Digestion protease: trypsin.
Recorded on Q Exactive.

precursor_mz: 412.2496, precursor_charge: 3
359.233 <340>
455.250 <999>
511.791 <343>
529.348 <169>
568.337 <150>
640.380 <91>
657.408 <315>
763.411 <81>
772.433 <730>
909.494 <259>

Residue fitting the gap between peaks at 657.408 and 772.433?
Measured gap 115.025 versus residue mass 115.027: a match to aspartate (D).

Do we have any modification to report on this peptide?
No reportable modification.

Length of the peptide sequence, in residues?
The peptide is 11 residues long.

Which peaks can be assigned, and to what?
529.35 = y5 | 657.41 = y6 | 772.43 = y7 | 909.49 = y8 | 455.25 = y8^2 | 511.79 = y9^2 | 568.34 = y10^2 | 763.41 = b7 | 640.38 = y6-NH3

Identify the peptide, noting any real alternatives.
VLIHDQGIALR - near certain

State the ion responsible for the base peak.
The peak at m/z 455.250 comes from y8^2, that is, the last 8 residues (HDQGIALR), charge 2+.

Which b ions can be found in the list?
b7.

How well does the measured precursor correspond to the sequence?
The m/z calculates to 412.2471, so the error is +6.2 ppm.

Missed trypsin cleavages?
No.